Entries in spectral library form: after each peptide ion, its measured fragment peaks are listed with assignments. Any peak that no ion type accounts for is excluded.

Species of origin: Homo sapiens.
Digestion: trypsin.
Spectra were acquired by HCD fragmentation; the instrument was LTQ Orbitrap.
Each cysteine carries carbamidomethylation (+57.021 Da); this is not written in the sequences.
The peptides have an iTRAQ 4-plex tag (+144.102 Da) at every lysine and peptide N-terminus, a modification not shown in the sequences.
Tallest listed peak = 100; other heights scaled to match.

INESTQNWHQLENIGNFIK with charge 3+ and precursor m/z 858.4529
m/z 110.071 (I=33.32) [immonium H]
m/z 120.081 (I=10.30) [immonium F]
m/z 159.092 (I=14.71) [immonium W]
m/z 230.202 (I=5.80) [a1]
m/z 258.197 (I=5.03) [b1]
m/z 291.218 (I=100.00) [y1]
m/z 324.146 (I=6.49) [WH internal]
m/z 372.240 (I=8.67) [b2]
m/z 404.302 (I=53.88) [y2]
m/z 473.288 (I=10.34) [a3]
m/z 501.283 (I=30.80) [b3]
m/z 551.370 (I=18.04) [y3]
m/z 570.306 (I=6.45) [b4-H2O]
m/z 588.317 (I=8.13) [b4]
m/z 619.292 (I=4.86) [b9-NH3(2+)]
m/z 619.797 (I=5.16) [b9-NH3(2+) 13C]
m/z 627.801 (I=11.81) [b9(2+)]
m/z 628.304 (I=13.96) [b9(2+) 13C]
m/z 665.416 (I=9.11) [y4]
m/z 671.355 (I=8.45) [b5-H2O]
m/z 691.834 (I=28.39) [b10(2+)]
m/z 722.435 (I=41.57) [y5]
m/z 799.416 (I=4.89) [b6-H2O]
m/z 931.469 (I=5.39) [b7]
P(correct): 99%